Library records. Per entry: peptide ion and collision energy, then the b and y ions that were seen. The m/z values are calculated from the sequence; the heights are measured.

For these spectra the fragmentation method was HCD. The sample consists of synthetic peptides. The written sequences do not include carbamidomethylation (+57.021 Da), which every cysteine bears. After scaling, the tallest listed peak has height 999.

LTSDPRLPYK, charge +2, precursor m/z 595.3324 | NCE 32
147.113/210 y1
215.139/140 b2
310.176/20 y2
387.237/280 y6 2+
407.229/50 y3
417.198/50 b4
488.267/50 y8 2+
538.790/140 y9 2+
670.352/50 b6
773.467/999 y6
783.436/60 b7
888.494/20 y7
975.526/140 y8
1043.552/60 b9
1076.573/100 y9

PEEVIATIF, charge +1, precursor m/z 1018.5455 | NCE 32
227.103/260 b2
279.170/20 y2
356.145/819 b3
455.214/999 b4
568.298/260 b5
639.335/130 b6
740.383/70 b7

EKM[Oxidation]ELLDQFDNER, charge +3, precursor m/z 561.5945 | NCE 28
175.119/70 y1
304.162/50 y2
340.654/120 y5 2+
404.683/50 y6 2+
405.180/40 b3
418.204/310 y3
438.213/20 b7 2+
462.196/20 y7 2+
518.738/20 y8 2+
533.231/819 y4
534.223/200 b4
647.307/150 b5
680.300/999 y5
760.391/60 b6
808.358/260 y6
875.418/110 b7
923.385/350 y7
1003.477/70 b8
1036.469/40 y8

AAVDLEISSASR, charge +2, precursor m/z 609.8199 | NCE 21
143.081/208 b2
175.119/42 y1
242.150/354 b3
262.151/125 y2
333.188/146 y3
357.177/354 b4
420.220/479 y4
431.735/62 y8 2+
470.261/375 b5
507.252/916 y5
538.783/666 y10 2+
599.304/520 b6
620.336/853 y6
712.388/354 b7
749.379/999 y7
799.420/166 b8
862.463/416 y8
977.490/895 y9
1076.558/187 y10

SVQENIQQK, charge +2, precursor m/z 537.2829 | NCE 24
147.113/160 y1
187.108/579 b2
275.171/120 y2
315.166/190 b3
403.230/230 y3
444.233/999 y7 2+
516.314/100 y4
630.357/340 y5
671.336/100 b6
759.400/549 y6
887.458/999 y7

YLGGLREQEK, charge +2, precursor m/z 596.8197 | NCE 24
147.113/270 y1
276.155/90 y2
277.155/400 b2
334.176/50 b3
391.198/20 b4
404.214/70 y3
430.235/50 y7 2+
458.746/619 y8 2+
459.246/230 b8 2+
504.282/20 b5
515.288/509 y9 2+
523.767/60 b9 2+
533.257/30 y4
660.383/50 b6
689.358/70 y5
789.425/90 b7
802.442/30 y6
859.463/70 y7
916.485/999 y8
917.484/420 b8
1029.569/60 y9
1046.526/270 b9